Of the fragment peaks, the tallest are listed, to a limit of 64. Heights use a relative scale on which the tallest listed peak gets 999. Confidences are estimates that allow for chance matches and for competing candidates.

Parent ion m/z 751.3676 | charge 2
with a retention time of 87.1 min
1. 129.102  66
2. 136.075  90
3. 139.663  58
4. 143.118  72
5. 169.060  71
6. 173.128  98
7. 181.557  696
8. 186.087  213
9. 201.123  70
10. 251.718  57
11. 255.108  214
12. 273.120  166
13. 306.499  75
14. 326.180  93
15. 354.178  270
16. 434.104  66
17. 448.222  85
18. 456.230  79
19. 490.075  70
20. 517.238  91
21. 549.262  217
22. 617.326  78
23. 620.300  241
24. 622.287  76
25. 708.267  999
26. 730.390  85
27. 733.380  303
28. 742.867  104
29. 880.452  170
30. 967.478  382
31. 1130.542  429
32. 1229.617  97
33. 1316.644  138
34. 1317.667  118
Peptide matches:
1. GQSVYSFLATEGSR (very high)
Modifications: none | Elemental formula: C65H100N18O23 | Monoisotopic mass: 1500.7209 Da | Precursor error: -0.1 ppm | Explained intensity: 53% | Cleavages seen: 9 of 13 | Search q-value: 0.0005 | Source protein: ATP-dependent RNA helicase DHX58 (Dhx58, Q99J87) | Protein positions: 475-488 | Neutral mass: 1500.721 Da | Specificity: one end was not made by the enzyme
Marked peaks: imm. Y 136.08 | b2-NH3 169.06 | b2 186.09 | b3-H2O 255.11 | b3 273.12 | b4-H2O 354.18 | y4 448.22 | b5-H2O 517.24 | y5 549.26 | y6 620.30 | b6 622.29 | y7 733.38 | y8 880.45 | y9 967.48 | y10 1130.54 | y11 1229.62 | y12 1316.64

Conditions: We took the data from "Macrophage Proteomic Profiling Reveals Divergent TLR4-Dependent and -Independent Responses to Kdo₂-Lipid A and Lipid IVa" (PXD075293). This sample is of Mus musculus origin. Immortalized mouse bone-marrow-derived macrophages were stimulated with hexa-acylated Kdo2-lipid A or tetra-acylated lipid IVa extracellularly, by transfection, or by Pam3CSK4 priming followed by transfection (non-canonical inflammasome stimulation), and profiled by label-free proteomics. These runs are a pilot comparing acyloxyacyl hydrolase (AOAH) knockout and wild-type macrophages under double stimulation with Kdo2-lipid A. The sample: strain: immortalized bone-marrow-derived macrophages (iBMDM); material: cells; genotype: wild type; treatment: Pam3CSK4 priming then transfected Kdo2-lipid A (double stimulation); time: 6 h priming then 24 h transfection. Protease used: trypsin. Precursors were fragmented using HCD; instrument: LTQ Orbitrap Elite.